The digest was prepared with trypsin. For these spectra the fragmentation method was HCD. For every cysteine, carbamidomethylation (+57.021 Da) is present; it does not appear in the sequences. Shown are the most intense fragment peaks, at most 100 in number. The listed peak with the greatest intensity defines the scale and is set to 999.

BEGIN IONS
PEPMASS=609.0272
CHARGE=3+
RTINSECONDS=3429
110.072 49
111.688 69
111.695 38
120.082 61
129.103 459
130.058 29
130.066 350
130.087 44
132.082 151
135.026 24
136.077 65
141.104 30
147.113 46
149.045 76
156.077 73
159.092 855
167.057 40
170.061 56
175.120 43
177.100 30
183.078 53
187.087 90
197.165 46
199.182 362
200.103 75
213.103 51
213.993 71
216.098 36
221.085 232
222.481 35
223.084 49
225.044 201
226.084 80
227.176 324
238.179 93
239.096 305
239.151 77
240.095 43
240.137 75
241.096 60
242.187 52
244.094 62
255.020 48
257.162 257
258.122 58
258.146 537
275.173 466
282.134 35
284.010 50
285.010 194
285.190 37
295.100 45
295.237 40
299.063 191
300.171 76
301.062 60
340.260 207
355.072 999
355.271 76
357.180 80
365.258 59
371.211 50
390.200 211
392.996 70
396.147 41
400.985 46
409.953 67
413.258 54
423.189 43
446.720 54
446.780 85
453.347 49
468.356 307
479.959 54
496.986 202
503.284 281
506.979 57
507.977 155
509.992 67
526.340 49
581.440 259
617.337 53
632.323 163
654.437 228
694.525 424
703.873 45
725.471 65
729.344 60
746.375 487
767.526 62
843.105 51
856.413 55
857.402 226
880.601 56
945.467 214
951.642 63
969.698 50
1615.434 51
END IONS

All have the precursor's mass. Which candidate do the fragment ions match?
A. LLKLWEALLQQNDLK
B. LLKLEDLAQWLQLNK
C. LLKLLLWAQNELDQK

C = LLKLLLWAQNELDQK. The matched b and y ions number 6 for A, 5 for B and 14 for C.

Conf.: high
Peak annotations:
147.11: y(1)+
275.17: y(2)+
390.20: y(3)+
503.28: y(4)+
632.32: y(5)+
746.38: y(6)+
945.47: y(8)+
227.18: b(2)+
355.27: b(3)+
468.36: b(4)+
581.44: b(5)+
694.53: b(6)+
880.60: b(7)+
951.64: b(8)+
129.10: y(1)-H2O+
130.09: y(1)-NH3+
257.16: y(2)-H2O+
258.15: y(2)-NH3+
187.09: y(3)-NH3++
729.34: y(6)-NH3+
856.41: y(7)-H2O+
857.40: y(7)-NH3+
199.18: a(2)+
200.10: int. AQ
216.10: int. NE-CO
226.08: int. NE-H2O
242.19: int. LK
244.09: int. NE
258.12: int. WA
300.17: int. LW
340.26: int. LLL
357.18: int. NEL
371.21: int. LWA
413.26: int. LLW
526.34: int. LLLW
159.09: imm(W)